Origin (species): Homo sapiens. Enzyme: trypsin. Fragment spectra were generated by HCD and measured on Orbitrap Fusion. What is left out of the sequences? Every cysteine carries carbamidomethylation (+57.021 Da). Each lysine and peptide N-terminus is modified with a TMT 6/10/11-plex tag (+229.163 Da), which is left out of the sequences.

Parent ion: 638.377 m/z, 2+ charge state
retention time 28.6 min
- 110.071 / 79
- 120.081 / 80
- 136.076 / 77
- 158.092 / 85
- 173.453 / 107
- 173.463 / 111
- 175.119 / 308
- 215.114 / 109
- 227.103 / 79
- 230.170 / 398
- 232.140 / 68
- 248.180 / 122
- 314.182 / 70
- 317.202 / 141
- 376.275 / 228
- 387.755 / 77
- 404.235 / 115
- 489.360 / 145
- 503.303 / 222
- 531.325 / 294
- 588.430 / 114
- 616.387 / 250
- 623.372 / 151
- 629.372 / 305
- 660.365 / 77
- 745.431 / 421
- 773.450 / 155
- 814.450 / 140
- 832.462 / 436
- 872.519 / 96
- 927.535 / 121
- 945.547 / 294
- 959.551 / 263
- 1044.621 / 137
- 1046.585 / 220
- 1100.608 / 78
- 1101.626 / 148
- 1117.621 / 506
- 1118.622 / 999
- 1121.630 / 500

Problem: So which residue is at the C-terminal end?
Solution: Arginine (R)

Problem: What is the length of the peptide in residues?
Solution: It contains 10 residues.

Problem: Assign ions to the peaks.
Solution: y1 = 175.12 | y2 = 232.14 | y5 = 531.33 | y6 = 660.37 | y7 = 773.45 | y8 = 872.52 | y9 = 959.55 | b1 = 317.20 | b2 = 404.24 | b3 = 503.30 | b4 = 616.39 | b5 = 745.43 | b6 = 832.46 | b7 = 945.55 | b8 = 1044.62 | b9 = 1101.63 | y1-17 = 158.09 | y2-17 = 215.11 | y3-17 = 314.18 | b6-18 = 814.45 | b7-18 = 927.54 | precursor-18^2 = 629.37 | cleaved tag = 230.17

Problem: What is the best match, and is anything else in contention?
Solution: SSVLESLVGR
Certainty: very strong

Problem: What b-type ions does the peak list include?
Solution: b1, b2, b3, b4, b5, b6, b7, b8 and b9.